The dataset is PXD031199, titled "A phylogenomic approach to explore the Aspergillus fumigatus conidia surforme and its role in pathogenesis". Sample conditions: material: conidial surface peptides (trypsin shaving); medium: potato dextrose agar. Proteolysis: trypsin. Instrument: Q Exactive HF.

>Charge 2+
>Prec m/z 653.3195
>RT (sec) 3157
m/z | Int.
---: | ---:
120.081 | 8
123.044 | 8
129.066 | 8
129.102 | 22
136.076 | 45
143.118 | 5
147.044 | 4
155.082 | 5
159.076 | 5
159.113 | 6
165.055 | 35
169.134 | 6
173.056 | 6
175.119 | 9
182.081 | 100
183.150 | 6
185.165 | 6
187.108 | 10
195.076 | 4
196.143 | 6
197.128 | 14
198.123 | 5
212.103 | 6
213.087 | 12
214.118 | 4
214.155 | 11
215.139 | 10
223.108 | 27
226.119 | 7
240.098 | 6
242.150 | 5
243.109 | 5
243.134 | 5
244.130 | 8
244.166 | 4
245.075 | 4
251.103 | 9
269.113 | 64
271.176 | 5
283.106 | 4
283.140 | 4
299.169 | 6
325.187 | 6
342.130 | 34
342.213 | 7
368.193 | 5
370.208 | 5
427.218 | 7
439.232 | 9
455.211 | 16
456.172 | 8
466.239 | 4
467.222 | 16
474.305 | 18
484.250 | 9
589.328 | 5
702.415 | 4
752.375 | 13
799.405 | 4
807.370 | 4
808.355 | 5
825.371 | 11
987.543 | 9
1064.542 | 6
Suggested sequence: AGLGANPDEIVSY
Probability correct: 99%
Modified residues: none | Monoisotopic mass: 1304.6248 Da | Intensity explained: 58% | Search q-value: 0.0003 | Measured neutral mass: 1304.624 Da
Peak identities:
- b2, 129.07
- Imm-Y, 136.08
- int(VS-28), 159.11
- y1, 182.08
- int(VS), 187.11
- int(NP), 212.10
- int(PD), 213.09
- a3, 214.16
- int(EI-28), 215.14
- b3, 242.15
- int(GAN), 243.11
- int(EI), 243.13
- int(DE), 245.08
- y2-18, 251.10
- y2, 269.11
- a4, 271.18
- int(ANP), 283.14
- b4, 299.17
- int(PDE), 342.13
- a5, 342.21
- b5, 370.21
- int(PDEI), 455.21
- int(NPDE), 456.17
- b6-18, 466.24
- b6-17, 467.22
- b6, 484.25
- b9, 825.37